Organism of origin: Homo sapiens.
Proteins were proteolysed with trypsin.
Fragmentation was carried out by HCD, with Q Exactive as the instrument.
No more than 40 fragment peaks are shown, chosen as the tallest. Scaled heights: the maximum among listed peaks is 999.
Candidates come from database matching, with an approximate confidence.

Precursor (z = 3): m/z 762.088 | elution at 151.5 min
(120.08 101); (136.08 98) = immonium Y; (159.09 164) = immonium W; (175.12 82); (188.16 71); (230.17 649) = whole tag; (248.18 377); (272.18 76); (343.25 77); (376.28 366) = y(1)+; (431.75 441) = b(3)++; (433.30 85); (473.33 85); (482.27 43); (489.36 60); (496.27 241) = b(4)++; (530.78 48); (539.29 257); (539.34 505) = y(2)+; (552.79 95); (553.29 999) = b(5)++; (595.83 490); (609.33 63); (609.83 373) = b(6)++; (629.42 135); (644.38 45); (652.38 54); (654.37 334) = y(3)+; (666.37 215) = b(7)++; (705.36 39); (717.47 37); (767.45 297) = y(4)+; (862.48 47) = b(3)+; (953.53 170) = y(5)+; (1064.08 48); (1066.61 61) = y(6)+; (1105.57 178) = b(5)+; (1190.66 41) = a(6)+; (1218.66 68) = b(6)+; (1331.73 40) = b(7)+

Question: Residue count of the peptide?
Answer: 12 residues in total.

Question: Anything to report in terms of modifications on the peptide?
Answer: Yes, the peptide carries a TMT 6/10/11-plex tag on the N-terminus, a TMT 6/10/11-plex tag on K1, carbamidomethylation on C2 and a TMT 6/10/11-plex tag on K12.

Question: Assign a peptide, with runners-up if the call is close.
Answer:
* [TMT6plex]-K[TMT6plex]C[Carbamidomethyl]DENILWLDYK[TMT6plex] (0.90)

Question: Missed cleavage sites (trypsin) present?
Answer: Yes, 1; the enzyme did not cut after K1.

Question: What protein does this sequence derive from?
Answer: Pyruvate kinase PKM (PKM, P14618), residues 151 to 162.

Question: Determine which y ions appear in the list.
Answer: y1, y2, y3, y4, y5 and y6.

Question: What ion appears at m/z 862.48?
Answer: It is b(3)+ at m/z 862.48: the first 3 residues (KCD), charge 1+.